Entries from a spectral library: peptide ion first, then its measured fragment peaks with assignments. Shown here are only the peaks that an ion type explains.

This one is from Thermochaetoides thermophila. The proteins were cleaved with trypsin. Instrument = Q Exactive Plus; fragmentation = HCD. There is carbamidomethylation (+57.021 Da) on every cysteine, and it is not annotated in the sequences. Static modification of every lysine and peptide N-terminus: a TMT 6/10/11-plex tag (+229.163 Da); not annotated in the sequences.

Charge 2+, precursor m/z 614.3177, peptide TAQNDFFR
{759.382, 1.000} (b5)
{469.254, 0.658} (y3)
{230.170, 0.443} (intact tag)
{175.118, 0.339} (y1)
{120.080, 0.283} (imm(F))
{906.451, 0.270} (b6)
{897.419, 0.192} (y7)
{530.312, 0.175} (b3)
{605.808, 0.139} (precursor-NH3(2+))
{331.217, 0.124} (b1)
{402.253, 0.120} (b2)
{305.160, 0.118} (y2-NH3)
{605.313, 0.117} (precursor-H2O(2+))
{1053.514, 0.102} (b7)
{644.354, 0.085} (b4)
{158.092, 0.074} (y1-NH3)
{826.382, 0.067} (y6)
{303.222, 0.065} (a1)
{1025.525, 0.060} (a7)
Reliability: almost certain

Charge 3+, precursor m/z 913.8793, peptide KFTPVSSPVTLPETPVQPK
{742.946, 1.000} (b10-H2O(2+))
{1124.649, 0.985} (y8)
{473.327, 0.862} (y2)
{751.951, 0.691} (b10(2+))
{797.507, 0.632} (y5)
{701.428, 0.562} (b9(2+))
{603.367, 0.453} (b7(2+))
{594.362, 0.288} (b7-H2O(2+))
{1205.725, 0.279} (b7)
{799.489, 0.185} (b11-H2O(2+))
{601.386, 0.182} (y3)
{898.557, 0.182} (y6)
{328.149, 0.159} (internal PET)
{376.274, 0.149} (y1)
{559.850, 0.143} (b6(2+))
{516.334, 0.142} (b5(2+))
{230.169, 0.139} (intact tag)
{1118.692, 0.122} (b6)
{1031.665, 0.122} (b5)
{835.540, 0.120} (b3)
{227.102, 0.115} (internal PE)
{562.829, 0.113} (y8(2+))
{808.494, 0.111} (b11(2+))
{280.165, 0.108} (internal TPV-H2O)
{298.176, 0.102} (internal TPV)
{1187.717, 0.096} (b7-H2O)
{1401.838, 0.084} (b9)
{584.361, 0.083} (y3-NH3)
{325.185, 0.081} (internal PVQ)
{1027.596, 0.079} (y7)
{1615.981, 0.078} (b11)
{652.331, 0.077} (internal PETPVQ)
Reliability: almost certain

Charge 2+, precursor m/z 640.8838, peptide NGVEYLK
{230.170, 1.000} (intact tag)
{632.370, 0.779} (precursor-NH3(2+))
{376.274, 0.661} (y1)
{629.344, 0.612} (b4)
{792.408, 0.518} (b5)
{781.464, 0.508} (y4)
{937.555, 0.459} (y6)
{652.422, 0.407} (y3)
{500.302, 0.385} (b3)
{905.491, 0.379} (b6)
{344.212, 0.373} (b1)
{631.877, 0.322} (precursor-H2O(2+))
{401.233, 0.242} (b2)
{472.307, 0.234} (a3)
{489.358, 0.233} (y2)
{316.217, 0.128} (a1)
{880.533, 0.121} (y5)
Reliability: almost certain

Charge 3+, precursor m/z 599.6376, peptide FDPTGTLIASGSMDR
{723.308, 1.000} (y7)
{652.271, 0.600} (y6)
{848.434, 0.599} (b6)
{830.424, 0.490} (b6-H2O)
{836.391, 0.465} (y8)
{961.517, 0.436} (b7)
{492.264, 0.327} (b2)
{565.239, 0.291} (y5)
{747.386, 0.228} (b5)
{175.118, 0.193} (y1)
{690.365, 0.166} (b4)
{705.299, 0.086} (y7-H2O)
{943.508, 0.084} (b7-H2O)
{933.523, 0.084} (a7)
{230.170, 0.083} (intact tag)
{820.436, 0.081} (a6)
{508.217, 0.068} (y4)
Reliability: almost certain